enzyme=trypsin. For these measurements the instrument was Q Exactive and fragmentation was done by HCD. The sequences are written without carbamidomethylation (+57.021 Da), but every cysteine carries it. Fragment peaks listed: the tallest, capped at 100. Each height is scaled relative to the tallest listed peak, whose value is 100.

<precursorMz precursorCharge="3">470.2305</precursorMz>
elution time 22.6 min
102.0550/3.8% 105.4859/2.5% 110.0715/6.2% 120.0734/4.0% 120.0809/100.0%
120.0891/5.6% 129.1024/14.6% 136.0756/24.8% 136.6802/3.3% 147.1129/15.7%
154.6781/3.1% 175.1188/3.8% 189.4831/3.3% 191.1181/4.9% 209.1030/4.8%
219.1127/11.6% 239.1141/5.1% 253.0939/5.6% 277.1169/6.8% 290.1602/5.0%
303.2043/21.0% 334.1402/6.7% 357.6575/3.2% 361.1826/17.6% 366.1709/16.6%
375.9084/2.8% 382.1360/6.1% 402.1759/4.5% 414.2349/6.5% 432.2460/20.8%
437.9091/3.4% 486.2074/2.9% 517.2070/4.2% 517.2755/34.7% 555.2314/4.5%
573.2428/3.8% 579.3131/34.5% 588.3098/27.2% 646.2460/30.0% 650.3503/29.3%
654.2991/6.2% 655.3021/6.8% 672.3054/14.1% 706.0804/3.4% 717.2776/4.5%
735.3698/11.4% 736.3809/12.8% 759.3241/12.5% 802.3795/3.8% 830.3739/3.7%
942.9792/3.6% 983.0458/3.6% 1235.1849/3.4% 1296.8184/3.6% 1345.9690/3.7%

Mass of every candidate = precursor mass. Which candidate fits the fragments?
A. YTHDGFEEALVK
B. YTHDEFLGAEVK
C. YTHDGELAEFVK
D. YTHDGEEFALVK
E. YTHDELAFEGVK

Answer: E (YTHDELAFEGVK).

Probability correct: 99%
Marked peaks:
120.0809  immonium F
579.3131  y5
646.2460  b5
650.3503  y6
136.0756  immonium Y
303.2043  y3
432.2460  y4
147.1129  y1
129.1024  y1-18
759.3241  b6
219.1127  AF internal
277.1169  FE internal
334.1402  FEG internal
414.2349  y4-18
110.0715  immonium H
382.1360  HDE internal
253.0939  HD internal
239.1141  TH internal
290.1602  y5(2+)
191.1181  AF-28 internal
402.1759  b3
517.2070  b4
102.0550  immonium E
573.2428  b10-18(2+)
830.3739  b7